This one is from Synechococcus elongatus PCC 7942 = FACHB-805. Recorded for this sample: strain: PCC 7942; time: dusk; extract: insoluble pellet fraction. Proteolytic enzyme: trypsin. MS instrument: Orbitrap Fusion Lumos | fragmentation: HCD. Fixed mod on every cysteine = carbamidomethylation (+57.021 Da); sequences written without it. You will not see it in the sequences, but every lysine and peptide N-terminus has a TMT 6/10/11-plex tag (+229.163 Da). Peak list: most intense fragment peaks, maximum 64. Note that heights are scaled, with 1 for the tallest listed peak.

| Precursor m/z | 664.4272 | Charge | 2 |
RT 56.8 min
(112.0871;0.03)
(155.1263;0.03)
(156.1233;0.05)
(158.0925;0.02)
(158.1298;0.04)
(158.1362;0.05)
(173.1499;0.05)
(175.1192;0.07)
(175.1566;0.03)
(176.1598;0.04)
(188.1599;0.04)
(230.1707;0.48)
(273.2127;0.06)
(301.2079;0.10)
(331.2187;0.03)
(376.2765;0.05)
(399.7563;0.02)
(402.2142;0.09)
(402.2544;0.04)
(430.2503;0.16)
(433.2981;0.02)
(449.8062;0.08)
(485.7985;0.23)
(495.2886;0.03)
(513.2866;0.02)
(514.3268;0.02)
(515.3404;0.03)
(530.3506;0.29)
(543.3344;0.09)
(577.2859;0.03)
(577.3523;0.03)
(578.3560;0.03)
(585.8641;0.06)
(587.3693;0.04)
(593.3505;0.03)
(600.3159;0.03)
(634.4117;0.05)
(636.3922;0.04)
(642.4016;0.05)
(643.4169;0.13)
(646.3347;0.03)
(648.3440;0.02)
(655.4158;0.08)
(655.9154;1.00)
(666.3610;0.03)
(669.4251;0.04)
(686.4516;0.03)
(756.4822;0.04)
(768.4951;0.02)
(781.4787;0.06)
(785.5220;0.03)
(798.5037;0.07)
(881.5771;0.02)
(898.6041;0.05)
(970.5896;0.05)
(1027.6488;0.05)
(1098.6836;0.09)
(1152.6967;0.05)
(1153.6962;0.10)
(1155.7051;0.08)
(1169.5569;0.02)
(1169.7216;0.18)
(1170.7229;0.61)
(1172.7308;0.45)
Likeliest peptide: AEIVRPGK
Confidence: secure
Monoisotopic mass: 1326.8389 Da
Precursor error: +0.7 ppm
Matched intensity: 50%
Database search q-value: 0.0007
Neutral mass: 1326.840 Da
Order not shown by the fragments: none
Assigned peaks: {"112.0871": "imm. R-17", "230.1707": "intact tag", "273.2127": "a1", "301.2079": "b1", "376.2765": "y1", "399.7563": "b5^2+", "402.2544": "a2", "430.2503": "b2", "433.2981": "y2", "449.8062": "y6^2+", "514.3268": "y7^2+", "515.3404": "a3", "530.3506": "y3", "543.3344": "b3", "642.4016": "b4", "655.4158": "parent-18^2+", "655.9154": "parent-17^2+", "669.4251": "y4-17", "686.4516": "y4", "768.4951": "y5-17", "781.4787": "b5-17", "785.5220": "y5", "798.5037": "b5", "881.5771": "y6-17", "898.6041": "y6", "1027.6488": "y7"}